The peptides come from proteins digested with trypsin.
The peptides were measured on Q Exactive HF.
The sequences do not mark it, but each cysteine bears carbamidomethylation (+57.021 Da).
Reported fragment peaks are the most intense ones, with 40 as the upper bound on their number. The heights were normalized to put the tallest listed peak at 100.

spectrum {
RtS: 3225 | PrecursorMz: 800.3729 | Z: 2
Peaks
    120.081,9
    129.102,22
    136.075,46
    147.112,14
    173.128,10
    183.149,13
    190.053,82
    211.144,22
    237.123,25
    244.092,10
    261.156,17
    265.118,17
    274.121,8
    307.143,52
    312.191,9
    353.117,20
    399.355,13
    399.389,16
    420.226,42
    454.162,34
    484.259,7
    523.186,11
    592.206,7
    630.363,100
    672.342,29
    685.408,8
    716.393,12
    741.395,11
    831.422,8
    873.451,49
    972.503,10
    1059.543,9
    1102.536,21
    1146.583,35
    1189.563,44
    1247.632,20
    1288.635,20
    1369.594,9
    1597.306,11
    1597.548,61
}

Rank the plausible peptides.
(+42.01)-M(+15.99)YTSSVNEPIICK
Est. probability: 99%

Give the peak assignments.
630.363 is y5; 190.053 is b1; 307.143 is y2; 873.451 is y7; 136.075 is Y immonium; 420.226 is y3; 1146.583 is y10; 454.162 is b3; 237.123 is internal-YT-28; 129.102 is y1-18; 1247.632 is y11; 353.117 is b2; 265.118 is internal-YT; 147.112 is y1; 741.395 is y6-18; 523.186 is b4-18; 972.503 is y8; 244.092 is internal-NE; 1059.543 is y9; 274.121 is internal-IC; 484.259 is internal-PIIC
Likely co-fragmented peptide: LPTVSGDVDAGLDVGGK (2+, m/z 800.41): 211.144 is b2; 261.156 is y3; 312.191 is b3; 716.393 is y8; 831.422 is y9; 1102.536 is y12; 1189.563 is y13; 1288.635 is y14